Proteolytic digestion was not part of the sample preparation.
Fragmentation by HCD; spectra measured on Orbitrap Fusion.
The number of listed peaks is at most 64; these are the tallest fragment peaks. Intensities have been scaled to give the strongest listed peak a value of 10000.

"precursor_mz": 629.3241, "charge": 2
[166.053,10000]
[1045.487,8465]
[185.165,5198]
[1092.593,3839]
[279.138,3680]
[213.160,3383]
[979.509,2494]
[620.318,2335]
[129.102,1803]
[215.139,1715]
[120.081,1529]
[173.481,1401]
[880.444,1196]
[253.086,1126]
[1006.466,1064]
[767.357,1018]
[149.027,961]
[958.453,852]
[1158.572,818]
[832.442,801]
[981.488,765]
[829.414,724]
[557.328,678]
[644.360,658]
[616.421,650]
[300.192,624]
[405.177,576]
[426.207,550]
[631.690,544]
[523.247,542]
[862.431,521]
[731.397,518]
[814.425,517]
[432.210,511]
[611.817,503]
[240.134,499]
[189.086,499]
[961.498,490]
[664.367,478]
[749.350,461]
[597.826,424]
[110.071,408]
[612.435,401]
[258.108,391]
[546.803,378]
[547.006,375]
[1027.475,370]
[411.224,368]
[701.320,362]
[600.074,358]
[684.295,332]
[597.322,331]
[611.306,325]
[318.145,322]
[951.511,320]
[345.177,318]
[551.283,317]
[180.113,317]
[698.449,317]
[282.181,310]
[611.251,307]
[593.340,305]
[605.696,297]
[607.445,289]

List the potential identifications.
  VLSEKSSTFLM(+15.99) - 0.99

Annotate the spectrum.
y1	166.053
y2	279.138
y3	426.207
y6	701.320
y7	829.414
y8	958.453
y9	1045.487
y9++	523.247
y10	1158.572
b2	213.160
b3	300.192
b5	557.328
b6	644.360
b7	731.397
b8	832.442
b9	979.509
b10	1092.593
b10++	546.803
y2-CH4SO	215.139
y9-CH4SO	981.488
y9-H2O	1027.475
b3-H2O	282.181
b4-H2O	411.224
b8-H2O	814.425
b9-H2O	961.498
a2	185.165
a9	951.511
precursor-CH4SO++	597.322
precursor-H2O++	620.318
internal ST	189.086
internal SEK	345.177
internal SEKS	432.210
imm. F	120.081
precursor-CH4SO++ iso1	597.826